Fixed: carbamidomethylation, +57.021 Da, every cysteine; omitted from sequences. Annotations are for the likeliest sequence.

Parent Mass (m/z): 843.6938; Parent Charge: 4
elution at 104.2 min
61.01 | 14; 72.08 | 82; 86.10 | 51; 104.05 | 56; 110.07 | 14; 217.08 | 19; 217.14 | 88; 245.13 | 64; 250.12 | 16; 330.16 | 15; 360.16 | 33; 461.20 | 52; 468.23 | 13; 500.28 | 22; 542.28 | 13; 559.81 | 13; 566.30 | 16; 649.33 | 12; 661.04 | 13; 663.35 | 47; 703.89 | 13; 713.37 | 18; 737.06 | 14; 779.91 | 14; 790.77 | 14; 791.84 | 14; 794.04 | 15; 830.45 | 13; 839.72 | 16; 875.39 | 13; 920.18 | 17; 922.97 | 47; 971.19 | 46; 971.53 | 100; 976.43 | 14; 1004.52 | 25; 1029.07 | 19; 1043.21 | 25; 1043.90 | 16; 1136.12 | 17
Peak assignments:
566.30	y6+
663.35	y7+
1004.52	y10+
922.97	y17++
1029.07	y19++
1136.12	y21++
971.19	y27+++
1043.21	y29+++
245.13	b2+
360.16	b3+
461.20	b4+
875.39	b8+
217.14	a2+
217.08	internal DT
72.08	imm(V)
86.10	imm(L/I)
104.05	imm(M)
110.07	imm(H)
971.53	y27+++ 13C
Assignment: MLDTPGPYLLDVIVPHQEHVLPMIPSGGAFK
Assignment confidence: strong, 90%
Mods: none; Theoretical neutral mass: 3370.7458 Da; Error: +0.1 ppm; Explained intensity: 72%; Bonds covered: 10 of 30; Protein match: Acetolactate synthase (L484_001099, W9R5V6); Position in protein: 624-654

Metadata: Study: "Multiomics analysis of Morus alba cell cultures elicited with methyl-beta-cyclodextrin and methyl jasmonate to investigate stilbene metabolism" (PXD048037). Sample: Morus alba. The sample: material: suspension culture cells; extract: total protein, phenol extraction, tryptic digest; time: 72 h. Cleaved with trypsin. Spectra from 6550 iFunnel Q-TOF LC/MS, fragmentation method CID.